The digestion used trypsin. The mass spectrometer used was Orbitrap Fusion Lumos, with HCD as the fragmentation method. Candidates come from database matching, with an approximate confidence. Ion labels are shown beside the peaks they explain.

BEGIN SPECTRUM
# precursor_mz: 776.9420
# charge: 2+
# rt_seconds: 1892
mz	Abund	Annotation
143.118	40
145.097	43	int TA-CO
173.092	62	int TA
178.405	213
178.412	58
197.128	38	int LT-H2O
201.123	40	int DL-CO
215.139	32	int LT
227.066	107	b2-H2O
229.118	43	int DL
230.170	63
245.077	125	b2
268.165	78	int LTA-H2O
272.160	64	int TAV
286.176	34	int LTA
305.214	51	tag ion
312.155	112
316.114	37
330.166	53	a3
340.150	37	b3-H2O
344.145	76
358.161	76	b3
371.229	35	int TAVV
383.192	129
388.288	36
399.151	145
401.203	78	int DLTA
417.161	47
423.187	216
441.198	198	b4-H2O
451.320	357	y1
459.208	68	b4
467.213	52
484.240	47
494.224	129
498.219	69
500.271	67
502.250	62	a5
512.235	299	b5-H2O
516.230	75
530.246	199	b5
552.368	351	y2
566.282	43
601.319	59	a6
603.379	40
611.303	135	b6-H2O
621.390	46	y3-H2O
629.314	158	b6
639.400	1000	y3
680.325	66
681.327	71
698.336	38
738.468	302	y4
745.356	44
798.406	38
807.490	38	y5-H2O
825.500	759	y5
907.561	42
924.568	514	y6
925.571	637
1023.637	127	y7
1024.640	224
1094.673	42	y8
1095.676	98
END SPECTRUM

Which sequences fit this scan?
1. EDLTAVVSVSTK[+304.2071] - very high

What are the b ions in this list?
b2, b3, b4, b5 and b6.

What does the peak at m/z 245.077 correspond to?
The peak at m/z 245.077 is b2: the first 2 residues (ED), charge 1+.